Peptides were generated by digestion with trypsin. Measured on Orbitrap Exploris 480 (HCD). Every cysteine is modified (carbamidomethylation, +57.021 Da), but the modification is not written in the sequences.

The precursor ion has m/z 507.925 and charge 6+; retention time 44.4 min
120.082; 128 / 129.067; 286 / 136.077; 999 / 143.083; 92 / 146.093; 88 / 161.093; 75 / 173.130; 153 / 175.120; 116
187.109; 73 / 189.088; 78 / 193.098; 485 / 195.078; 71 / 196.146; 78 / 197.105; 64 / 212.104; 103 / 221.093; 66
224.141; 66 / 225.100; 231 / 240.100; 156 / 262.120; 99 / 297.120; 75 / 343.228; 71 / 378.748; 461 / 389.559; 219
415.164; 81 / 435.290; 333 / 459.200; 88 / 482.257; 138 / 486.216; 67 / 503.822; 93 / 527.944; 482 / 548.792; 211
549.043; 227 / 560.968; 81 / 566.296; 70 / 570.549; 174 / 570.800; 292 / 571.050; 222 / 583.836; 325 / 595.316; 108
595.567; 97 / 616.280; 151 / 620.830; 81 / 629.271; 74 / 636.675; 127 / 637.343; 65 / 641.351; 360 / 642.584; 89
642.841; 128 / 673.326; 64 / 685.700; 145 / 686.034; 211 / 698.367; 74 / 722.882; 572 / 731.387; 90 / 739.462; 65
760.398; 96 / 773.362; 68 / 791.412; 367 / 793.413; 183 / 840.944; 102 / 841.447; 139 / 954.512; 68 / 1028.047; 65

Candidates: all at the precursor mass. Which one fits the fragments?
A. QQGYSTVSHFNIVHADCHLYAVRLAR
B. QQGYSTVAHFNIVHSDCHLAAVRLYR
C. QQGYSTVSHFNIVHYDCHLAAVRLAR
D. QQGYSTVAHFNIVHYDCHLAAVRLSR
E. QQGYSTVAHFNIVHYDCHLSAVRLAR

C = QQGYSTVSHFNIVHYDCHLAAVRLAR. Matched b and y ions by option: 15 for A, 4 for B, 21 for C, 4 for D and 5 for E.

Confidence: 99%
Peak annotations: 120.08 (immonium F), 136.08 (immonium Y), 143.08 (AA internal), 161.09 (ST-CO internal), 175.12 (y1), 187.11 (VS internal), 189.09 (ST internal), 193.10 (GY-CO internal), 197.11 (SH-CO internal), 221.09 (GY internal), 225.10 (SH internal), 240.10 (b2-NH3), 262.12 (FN internal), 297.12 (b3-NH3), 343.23 (y6++), 378.75 (y7++), 389.56 (y10+++), 435.29 (y8++), 459.20 (b4-H2O), 482.26 (y12+++), 486.22 (b9-NH3++), 503.82 (y9++), 527.94 (y13+++), 560.97 (y14+++), 583.84 (y10++), 616.28 (b11-H2O++), 636.68 (y16+++), 641.35 (y11++), 685.70 (y17+++), 686.03 (y17+++ iso1), 722.88 (y12++), 731.39 (y18+++), 739.46 (y7-NH3), 760.40 (y19+++), 791.41 (y13++), 793.41 (y20+++), 840.94 (y14++), 841.45 (y14++ iso1), 954.51 (y16++), 1028.05 (y17++)